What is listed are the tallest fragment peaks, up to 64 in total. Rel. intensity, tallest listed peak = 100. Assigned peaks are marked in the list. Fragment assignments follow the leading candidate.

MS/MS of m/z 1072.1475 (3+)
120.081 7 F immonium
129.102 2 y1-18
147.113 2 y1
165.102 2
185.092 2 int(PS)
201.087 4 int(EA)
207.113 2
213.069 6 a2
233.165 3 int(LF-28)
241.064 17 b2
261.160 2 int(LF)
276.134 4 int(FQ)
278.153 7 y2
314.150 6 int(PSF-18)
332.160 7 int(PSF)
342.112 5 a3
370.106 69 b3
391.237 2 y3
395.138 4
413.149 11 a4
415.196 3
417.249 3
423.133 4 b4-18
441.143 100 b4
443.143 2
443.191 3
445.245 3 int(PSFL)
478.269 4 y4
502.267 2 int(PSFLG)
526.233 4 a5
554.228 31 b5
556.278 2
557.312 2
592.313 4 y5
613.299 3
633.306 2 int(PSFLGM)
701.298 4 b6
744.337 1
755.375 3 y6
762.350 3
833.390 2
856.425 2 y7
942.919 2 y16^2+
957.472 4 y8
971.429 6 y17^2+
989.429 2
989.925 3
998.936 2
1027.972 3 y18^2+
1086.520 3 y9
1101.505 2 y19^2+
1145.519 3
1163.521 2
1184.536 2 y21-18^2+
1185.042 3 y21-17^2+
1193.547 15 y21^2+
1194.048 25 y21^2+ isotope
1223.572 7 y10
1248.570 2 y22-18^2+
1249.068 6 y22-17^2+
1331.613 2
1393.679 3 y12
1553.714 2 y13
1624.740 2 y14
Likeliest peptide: C[+39.9949]PEALFQPSFLGMEAC[+57.0215]GIHETTYNSIMK
Assignment confidence: 75%
Could also be: something unlisted (25%)

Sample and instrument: The peptides result from digestion with trypsin. The measurements were made on Orbitrap Fusion.